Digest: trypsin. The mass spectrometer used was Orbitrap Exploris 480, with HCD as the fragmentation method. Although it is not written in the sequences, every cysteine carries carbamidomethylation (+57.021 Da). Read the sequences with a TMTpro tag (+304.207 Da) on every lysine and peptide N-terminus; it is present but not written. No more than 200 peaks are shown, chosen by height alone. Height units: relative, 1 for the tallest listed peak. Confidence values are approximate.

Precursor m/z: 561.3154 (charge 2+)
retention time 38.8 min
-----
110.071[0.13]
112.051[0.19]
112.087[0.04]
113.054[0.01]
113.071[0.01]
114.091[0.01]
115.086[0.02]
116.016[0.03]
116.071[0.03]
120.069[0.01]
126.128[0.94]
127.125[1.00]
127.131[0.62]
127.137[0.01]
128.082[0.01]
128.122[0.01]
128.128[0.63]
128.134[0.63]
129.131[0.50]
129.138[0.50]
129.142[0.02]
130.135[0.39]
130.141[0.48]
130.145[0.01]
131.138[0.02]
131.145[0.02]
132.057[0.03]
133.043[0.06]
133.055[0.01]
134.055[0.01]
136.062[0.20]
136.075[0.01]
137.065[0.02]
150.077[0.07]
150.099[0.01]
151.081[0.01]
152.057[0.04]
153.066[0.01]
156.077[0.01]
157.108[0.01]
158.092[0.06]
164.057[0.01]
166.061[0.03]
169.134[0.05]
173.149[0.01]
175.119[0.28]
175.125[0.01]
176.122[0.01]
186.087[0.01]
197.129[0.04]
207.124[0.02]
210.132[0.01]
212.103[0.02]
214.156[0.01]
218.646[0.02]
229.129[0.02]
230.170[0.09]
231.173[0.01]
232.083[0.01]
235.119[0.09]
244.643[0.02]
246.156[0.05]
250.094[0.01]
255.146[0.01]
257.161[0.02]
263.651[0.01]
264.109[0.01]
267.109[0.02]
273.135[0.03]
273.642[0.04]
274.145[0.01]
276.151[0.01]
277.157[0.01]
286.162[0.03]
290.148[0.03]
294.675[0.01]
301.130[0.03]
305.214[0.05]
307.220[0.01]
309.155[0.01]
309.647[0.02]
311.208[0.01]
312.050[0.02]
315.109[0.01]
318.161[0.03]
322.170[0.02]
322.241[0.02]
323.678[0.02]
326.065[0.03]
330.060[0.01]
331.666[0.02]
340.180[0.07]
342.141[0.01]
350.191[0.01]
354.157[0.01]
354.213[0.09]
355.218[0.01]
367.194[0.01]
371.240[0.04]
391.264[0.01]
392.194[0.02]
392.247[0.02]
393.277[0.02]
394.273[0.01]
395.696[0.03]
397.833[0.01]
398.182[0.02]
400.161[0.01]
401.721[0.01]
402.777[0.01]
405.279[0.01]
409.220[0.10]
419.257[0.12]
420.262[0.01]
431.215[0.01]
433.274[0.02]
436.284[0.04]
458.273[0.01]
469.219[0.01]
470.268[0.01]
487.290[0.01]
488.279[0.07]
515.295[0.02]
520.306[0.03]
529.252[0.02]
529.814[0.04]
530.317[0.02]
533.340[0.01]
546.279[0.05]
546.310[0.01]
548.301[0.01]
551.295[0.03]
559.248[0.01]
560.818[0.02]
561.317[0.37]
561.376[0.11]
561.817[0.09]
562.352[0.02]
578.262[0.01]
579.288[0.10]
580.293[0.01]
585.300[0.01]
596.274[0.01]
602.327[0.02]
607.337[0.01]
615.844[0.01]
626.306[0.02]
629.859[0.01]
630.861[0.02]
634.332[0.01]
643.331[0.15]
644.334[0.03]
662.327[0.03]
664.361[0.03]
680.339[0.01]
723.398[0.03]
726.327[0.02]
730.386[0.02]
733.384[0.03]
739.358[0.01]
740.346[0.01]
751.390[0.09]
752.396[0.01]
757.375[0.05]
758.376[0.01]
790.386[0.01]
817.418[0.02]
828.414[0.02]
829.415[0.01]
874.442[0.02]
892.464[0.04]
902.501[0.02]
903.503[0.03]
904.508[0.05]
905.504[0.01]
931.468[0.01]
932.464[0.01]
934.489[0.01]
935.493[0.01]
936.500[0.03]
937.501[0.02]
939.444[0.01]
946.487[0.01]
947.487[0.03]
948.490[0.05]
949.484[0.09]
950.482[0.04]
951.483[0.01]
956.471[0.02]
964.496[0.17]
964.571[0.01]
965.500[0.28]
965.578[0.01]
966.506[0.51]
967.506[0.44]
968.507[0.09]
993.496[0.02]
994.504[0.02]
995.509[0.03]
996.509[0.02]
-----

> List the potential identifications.
SQSGSPVR
Confidence in the match: 99%

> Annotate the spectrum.
127.13: tag reporter, 126.13: tag reporter, 128.13: tag reporter, 128.13: tag reporter, 127.13: tag reporter, 129.14: tag reporter, 129.13: tag reporter, 130.14: tag reporter, 130.14: tag reporter, 561.32: precursor^2, 175.12: y1, 354.21: y3-NH3, 561.82: precursor^2 M+1, 751.39: b5, 158.09: y1-NH3, 305.21: whole tag, 112.09: Imm-R-NH3, 371.24: y3, 733.38: b5-H2O, 664.36: b4, 723.40: a5, 520.31: b2, 392.25: b1, 131.15: tag reporter, 602.33: y6, 730.39: y7, 515.30: y5, 257.16: y2-NH3, 129.14: tag reporter, 131.14: tag reporter, 752.40: b5 M+1, 607.34: b3, 130.15: tag reporter, 176.12: y1 M+1, 458.27: y4, 157.11: y1-H2O, 355.22: y3-NH3 M+1, 585.30: y6-NH3, 128.12: tag reporter, 127.14: tag reporter
Further peaks fit a co-eluting peptide: NCM(ox)QANPHYAR [z=3] - 246.16: y2, 409.22: y3, 546.28: y4, 579.29: b2, 643.33: y5, 726.33: b3, 757.38: y6, 828.41: y7, 956.47: y8